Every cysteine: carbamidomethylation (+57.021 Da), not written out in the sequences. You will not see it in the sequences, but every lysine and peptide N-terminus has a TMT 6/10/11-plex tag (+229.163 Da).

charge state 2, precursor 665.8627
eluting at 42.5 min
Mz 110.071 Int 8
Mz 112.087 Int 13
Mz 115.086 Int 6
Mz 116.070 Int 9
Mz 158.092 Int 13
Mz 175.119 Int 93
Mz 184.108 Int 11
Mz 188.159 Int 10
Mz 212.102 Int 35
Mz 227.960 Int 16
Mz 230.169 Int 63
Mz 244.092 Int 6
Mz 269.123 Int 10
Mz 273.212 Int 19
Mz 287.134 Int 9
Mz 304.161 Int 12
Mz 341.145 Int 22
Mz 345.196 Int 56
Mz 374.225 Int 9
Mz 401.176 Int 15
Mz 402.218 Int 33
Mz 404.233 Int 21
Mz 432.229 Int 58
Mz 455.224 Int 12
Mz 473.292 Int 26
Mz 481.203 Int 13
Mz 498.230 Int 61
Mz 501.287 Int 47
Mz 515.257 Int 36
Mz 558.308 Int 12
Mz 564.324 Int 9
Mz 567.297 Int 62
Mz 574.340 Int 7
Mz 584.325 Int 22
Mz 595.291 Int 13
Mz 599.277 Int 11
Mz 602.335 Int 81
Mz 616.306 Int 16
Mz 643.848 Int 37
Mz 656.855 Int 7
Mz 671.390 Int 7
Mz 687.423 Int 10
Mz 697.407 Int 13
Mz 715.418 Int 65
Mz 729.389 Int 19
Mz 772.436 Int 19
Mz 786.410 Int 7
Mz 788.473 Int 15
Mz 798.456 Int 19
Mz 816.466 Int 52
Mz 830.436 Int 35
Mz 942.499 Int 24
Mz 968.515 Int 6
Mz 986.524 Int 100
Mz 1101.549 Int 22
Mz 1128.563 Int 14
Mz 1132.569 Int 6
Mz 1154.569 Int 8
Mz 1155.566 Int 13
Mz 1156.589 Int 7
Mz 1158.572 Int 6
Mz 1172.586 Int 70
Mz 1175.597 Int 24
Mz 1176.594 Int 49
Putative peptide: DGVTLTPNER
ID confidence: 99%
Other possibilities: none
Modifications: only the fixed ones; Molecular formula: C53[13C]4H96N15[15N]O20; Theoretical neutral mass: 1329.7091 Da; Matched intensity: 64%; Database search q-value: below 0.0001; Protein match: Protein Obscurin (Obsc, A8DYP0)
Assigned peaks: 175.12 y1 | 304.16 y2 | 515.26 y4 | 616.31 y5 | 729.39 y6 | 830.44 y7 | 986.52 y9 | 345.20 b1 | 402.22 b2 | 501.29 b3 | 602.34 b4 | 715.42 b5 | 816.47 b6 | 158.09 y1-NH3 | 287.13 y2-NH3 | 401.18 y3-NH3 | 498.23 y4-NH3 | 599.28 y5-NH3 | 968.52 y9-H2O | 584.33 b4-H2O | 697.41 b5-H2O | 798.46 b6-H2O | 374.23 a2 | 473.29 a3 | 574.34 a4 | 687.42 a5 | 788.47 a6 | 656.86 prec-H2O++ | 184.11 int PN-CO | 212.10 int PN | 244.09 int NE | 341.15 int PNE | 112.09 imm. R-NH3 | 230.17 cleaved tag

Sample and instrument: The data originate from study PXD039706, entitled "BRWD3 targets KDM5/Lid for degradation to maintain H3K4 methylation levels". The origin of the sample is Drosophila melanogaster. The sample: material: embryos; time: 18-24 h after egg laying; extract: anti-HA immunoprecipitation; mixed conditions: BRWD3-HA IP and Oregon-R control IP, 3 replicates each. Digestion: trypsin. MS instrument: Orbitrap Fusion | fragmentation: HCD.